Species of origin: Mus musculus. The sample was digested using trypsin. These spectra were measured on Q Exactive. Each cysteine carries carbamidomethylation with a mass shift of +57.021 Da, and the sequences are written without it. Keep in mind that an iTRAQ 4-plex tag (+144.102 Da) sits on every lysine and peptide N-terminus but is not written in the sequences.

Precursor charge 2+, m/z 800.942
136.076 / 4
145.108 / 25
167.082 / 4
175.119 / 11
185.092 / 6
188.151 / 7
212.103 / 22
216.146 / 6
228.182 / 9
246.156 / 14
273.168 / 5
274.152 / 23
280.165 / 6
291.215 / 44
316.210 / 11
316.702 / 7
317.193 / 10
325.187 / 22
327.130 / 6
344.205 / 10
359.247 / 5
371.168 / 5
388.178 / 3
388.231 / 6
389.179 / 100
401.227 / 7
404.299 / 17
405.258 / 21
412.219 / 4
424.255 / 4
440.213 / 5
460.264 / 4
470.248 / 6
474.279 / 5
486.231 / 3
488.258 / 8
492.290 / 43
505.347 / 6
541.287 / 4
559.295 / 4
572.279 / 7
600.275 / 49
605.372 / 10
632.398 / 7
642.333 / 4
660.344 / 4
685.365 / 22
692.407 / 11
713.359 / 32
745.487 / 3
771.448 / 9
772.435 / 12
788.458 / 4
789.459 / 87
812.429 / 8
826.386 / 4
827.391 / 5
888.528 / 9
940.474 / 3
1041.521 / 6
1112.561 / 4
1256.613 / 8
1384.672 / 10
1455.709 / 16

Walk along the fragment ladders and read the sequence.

Precursor m/z 800.942, charge 2+, neutral mass 1599.869 Da.

The y ladder begins at 19.018 (water plus a proton) and is read from the C-terminus:
y1 291.215: +272.197 = K(+144.10)
y2 405.258: +114.043 = N
y3 492.290: +87.032 = S
y4 605.372: +113.082 = L/I
y5 692.407: +87.035 = S
y6 789.459: +97.052 = P
y7 888.528: +99.069 = V
The last y ion falls 712.35 short of MH+, which corresponds to an unresolved gap

The b series goes from the N-terminus, and its starting value is a proton (1.007):
b1 274.152: +273.145 = E with the terminal +144.10
b2 389.179: +115.027 = D
b3 486.231: +97.052 = P
b4 600.275: +114.044 = N
b5 713.359: +113.084 = L/I
b6 812.429: +99.070 = V

Record: peptide EDPNLVPSISNK, matched; mass 1599.871 Da, calculated. Note that the steps do not separate L from I.

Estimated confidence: 0.99
Fragment assignments: 291.215 = y1 | 405.258 = y2 | 492.290 = y3 | 605.372 = y4 | 692.407 = y5 | 789.459 = y6 | 888.528 = y7 | 274.152 = b1 | 389.179 = b2 | 486.231 = b3 | 600.275 = b4 | 713.359 = b5 | 812.429 = b6 | 388.231 = y2-17 | 474.279 = y3-18 | 771.448 = y6-18 | 772.435 = y6-17 | 371.168 = b2-18 | 246.156 = a1 | 572.279 = a4 | 685.365 = a5 | 167.082 = PS-18 internal | 185.092 = PS internal | 212.103 = PN internal | 325.187 = PNL internal | 327.130 = DPN internal | 424.255 = PNLV internal | 440.213 = DPNL internal | 145.108 = cleaved tag